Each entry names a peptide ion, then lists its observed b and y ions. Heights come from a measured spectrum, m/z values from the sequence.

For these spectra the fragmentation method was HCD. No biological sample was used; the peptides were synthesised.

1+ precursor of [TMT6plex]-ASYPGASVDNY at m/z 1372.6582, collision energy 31
296.124:2(y2) 301.207:20(b1) 388.239:54(b2) 411.151:2(y3) 551.303:100(b3) 648.355:7(b4) 705.377:26(b5) 776.414:42(b6) 822.363:63(y8) 863.446:43(b7)
962.514:16(b8) 985.426:9(y9) 1077.541:58(b9) 1191.584:18(b10)

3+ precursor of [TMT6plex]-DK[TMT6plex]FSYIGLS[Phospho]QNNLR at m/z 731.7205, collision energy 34
175.119:36(y1) 288.203:10(y2) 345.197:24(b1) 351.731:15(b2 2+) 402.246:8(y3) 425.265:27(b3 2+) 468.781:49(b4 2+) 516.289:11(y4) 550.313:100(b5 2+) 606.855:93(b6 2+)
635.366:61(b7 2+) 644.347:30(y5) 691.908:34(b8 2+) 811.346:4(y6) 936.555:3(b4) 981.451:7(y8) 1010.021:4(b13 2+) 1099.619:4(b5)

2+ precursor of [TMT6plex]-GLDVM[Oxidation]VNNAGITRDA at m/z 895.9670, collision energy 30
400.276:15(b2) 515.303:100(b3) 614.371:15(b4) 632.336:8(y6) 793.930:15(b13 2+) 851.443:46(b14 2+) 860.475:38(b6) 931.459:15(y9) 1030.528:8(y10) 1276.631:23(y12)

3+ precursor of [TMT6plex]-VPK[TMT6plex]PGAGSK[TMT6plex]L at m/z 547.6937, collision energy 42
329.239:100(b1) 392.278:20(b3 2+) 426.291:2(b2) 429.766:6(y7 2+) 469.315:5(b5 2+) 489.360:7(y2) 504.834:3(b6 2+) 533.345:3(b7 2+) 576.392:5(y3) 576.861:3(b8 2+)
608.395:11(y8 2+) 633.413:15(y4) 656.921:86(y9 2+) 704.450:9(y5) 761.472:11(y6) 783.549:3(b3) 858.525:77(y7) 1312.835:1(y9)

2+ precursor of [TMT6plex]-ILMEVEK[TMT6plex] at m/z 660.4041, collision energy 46
343.254:100(b1) 376.276:42(y1) 456.338:65(b2) 505.318:23(y2) 587.379:36(b3) 604.387:18(y3) 716.421:39(b4) 733.429:10(y4) 815.490:6(b5) 864.470:9(y5)
944.532:2(b6) 977.554:6(y6)

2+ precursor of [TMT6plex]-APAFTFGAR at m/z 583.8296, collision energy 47
175.119:100(y1) 246.156:9(y2) 301.207:98(b1) 303.178:15(y3) 398.260:11(b2) 450.246:16(y4) 469.297:55(b3) 551.294:9(y5) 616.366:33(b4) 698.362:7(y6)
717.413:14(b5) 769.399:8(y7) 864.482:1(b6) 866.452:23(y8) 921.503:2(b7)

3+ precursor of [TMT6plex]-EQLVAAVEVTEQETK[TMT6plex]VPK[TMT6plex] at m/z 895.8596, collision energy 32
359.213:17(b1) 376.276:9(y1) 465.331:6(y4 2+) 473.328:100(y2) 487.271:17(b2) 515.855:22(y5 2+) 572.397:19(y3) 580.376:7(y6 2+) 600.355:22(b3) 644.405:20(y7 2+)
699.424:28(b4) 708.927:7(y8 2+) 759.451:11(y9 2+) 770.461:19(b5) 808.985:13(y10 2+) 841.498:20(b6) 873.506:13(y11 2+) 923.040:9(y12 2+) 929.655:7(y4) 940.567:13(b7)
958.559:13(y13 2+) 994.077:15(y14 2+) 1030.703:6(y5) 1043.612:15(y15 2+) 1057.591:22(b15 2+) 1069.609:9(b8) 1100.154:4(y16 2+) 1107.125:39(b16 2+) 1155.651:2(b17 2+) 1164.183:6(y17 2+)
1168.677:6(b9) 1269.725:2(b10) 1287.804:4(y7) 1416.846:2(y8)

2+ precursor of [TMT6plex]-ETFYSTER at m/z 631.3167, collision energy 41
175.119:99(y1) 304.162:13(y2) 359.213:48(b1) 460.260:63(b2) 492.241:17(y4) 607.329:100(b3) 655.305:10(y5) 770.392:41(b4) 802.373:13(y6) 857.424:35(b5)
903.421:56(y7)

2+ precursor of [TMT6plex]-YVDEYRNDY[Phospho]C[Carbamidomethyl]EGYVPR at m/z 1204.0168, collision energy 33
175.119:20(y1) 272.172:100(y2) 371.240:26(y3) 393.234:18(b1) 492.302:19(b2) 591.325:53(y5) 607.329:97(b3) 720.367:8(y6) 736.371:30(b4) 836.335:14(y12 2+)
900.856:40(y13 2+) 937.369:7(b12 2+) 958.369:7(y14 2+) 1007.904:16(y15 2+) 1018.900:32(b13 2+) 1055.536:17(b6) 1068.435:29(b14 2+) 1116.961:13(b15 2+) 1238.455:8(y9) 1284.606:54(b8)
1352.498:12(y10)

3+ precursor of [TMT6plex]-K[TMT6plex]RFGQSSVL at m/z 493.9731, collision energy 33
132.102:43(y1) 231.170:13(y2) 581.858:13(b6 2+) 625.375:100(b7 2+) 674.909:30(b8 2+)

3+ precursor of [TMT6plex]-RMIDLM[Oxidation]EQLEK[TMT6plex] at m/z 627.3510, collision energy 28
373.215:100(b4 2+) 376.276:33(y1) 505.318:67(y2) 567.796:17(b7 2+) 618.402:50(y3) 631.825:33(b8 2+) 746.461:17(y4)